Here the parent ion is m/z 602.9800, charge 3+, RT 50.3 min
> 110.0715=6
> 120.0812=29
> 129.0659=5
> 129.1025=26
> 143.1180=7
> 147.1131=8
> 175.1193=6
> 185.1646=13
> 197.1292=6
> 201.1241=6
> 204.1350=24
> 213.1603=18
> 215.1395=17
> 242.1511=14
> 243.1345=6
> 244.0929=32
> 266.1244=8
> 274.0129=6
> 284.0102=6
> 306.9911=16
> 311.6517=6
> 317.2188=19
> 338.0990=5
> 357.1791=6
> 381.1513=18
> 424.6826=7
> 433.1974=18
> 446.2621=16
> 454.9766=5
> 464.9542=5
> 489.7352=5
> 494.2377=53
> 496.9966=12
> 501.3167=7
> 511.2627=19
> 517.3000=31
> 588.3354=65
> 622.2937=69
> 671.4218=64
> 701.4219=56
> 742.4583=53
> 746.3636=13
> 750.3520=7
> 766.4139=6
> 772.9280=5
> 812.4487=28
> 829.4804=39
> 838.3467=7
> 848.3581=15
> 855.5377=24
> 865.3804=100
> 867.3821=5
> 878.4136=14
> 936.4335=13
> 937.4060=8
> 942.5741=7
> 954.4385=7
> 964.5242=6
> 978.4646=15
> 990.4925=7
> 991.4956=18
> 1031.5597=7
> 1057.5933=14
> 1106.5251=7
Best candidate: HQDLQQDLQLAAELGK
Confidence: 0.90
Modified residues: none
Formula: C77H127N23O27
Monoisotopic mass: 1805.9272 Da
Mass error: -5.0 ppm
Species: Homo sapiens
Residues the ladder does not order: H1-Q2
Peak labels:
ion	m/z
y1	147.1131
y2	204.1350
y3	317.2188
y4	446.2621
y5	517.3000
y6	588.3354
y7	701.4219
y8	829.4804
y9	942.5741
y10	1057.5933
b2	266.1244
b3	381.1513
b4	494.2377
b5	622.2937
b5++	311.6517
b6	750.3520
b7	865.3804
b7++	433.1974
b8	978.4646
b8++	489.7352
b9	1106.5251
y1-H2O	129.1025
y8-NH3	812.4487
b7-NH3	848.3581
b7-NH3++	424.6826
int EL-CO	215.1395
int LQ	242.1511
int EL	243.1345
int QD	244.0929
int QDL	357.1791
immonium H	110.0715

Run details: Sample species: Homo sapiens. Fragmentation used: HCD.